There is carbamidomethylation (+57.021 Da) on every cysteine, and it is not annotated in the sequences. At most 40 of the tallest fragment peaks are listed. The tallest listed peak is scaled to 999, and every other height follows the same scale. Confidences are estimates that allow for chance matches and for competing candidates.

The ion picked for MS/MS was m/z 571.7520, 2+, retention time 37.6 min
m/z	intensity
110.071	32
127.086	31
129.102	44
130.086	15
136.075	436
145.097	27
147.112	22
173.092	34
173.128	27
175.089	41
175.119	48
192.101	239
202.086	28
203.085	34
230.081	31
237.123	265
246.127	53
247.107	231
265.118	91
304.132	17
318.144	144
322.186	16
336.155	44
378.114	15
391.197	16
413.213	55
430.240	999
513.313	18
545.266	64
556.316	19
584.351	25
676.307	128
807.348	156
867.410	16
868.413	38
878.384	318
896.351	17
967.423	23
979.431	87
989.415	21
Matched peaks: 175.12 is y1 | 430.24 is y4 | 545.27 is y5 | 676.31 is y6 | 807.35 is y7 | 878.38 is y8 | 979.43 is y9 | 265.12 is b2 | 336.16 is b3 | 413.21 is y4-NH3 | 247.11 is b2-H2O | 318.14 is b3-H2O | 237.12 is a2 | 145.10 is TA-CO internal | 173.09 is TA internal | 175.09 is AM-CO internal | 203.09 is AM internal | 304.13 is TAM internal | 378.11 is MMD internal | 136.08 is Y immonium
Proposed sequence: YTAMMDPGTR
Reliability: 99%
Competing matches: none in contention
Chemical formula: C47H75N13O16S2 | Monoisotopic mass: 1141.4896 Da | Backbone bonds with an ion: 7 of 9 | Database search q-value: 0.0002 | Observed mass: 1141.489 Da

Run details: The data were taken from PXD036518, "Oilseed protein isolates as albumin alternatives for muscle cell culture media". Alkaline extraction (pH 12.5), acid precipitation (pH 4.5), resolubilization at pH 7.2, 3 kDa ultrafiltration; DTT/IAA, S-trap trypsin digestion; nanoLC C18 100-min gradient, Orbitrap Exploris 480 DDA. Recorded for this sample: organism: Brassica napus; material: rapeseed protein isolate; extract: alkaline extraction, acid precipitation, soluble at pH 7.2, ultrafiltration 3 kDa. Protein cleavage by trypsin. Acquisition: HCD on Orbitrap Exploris 480.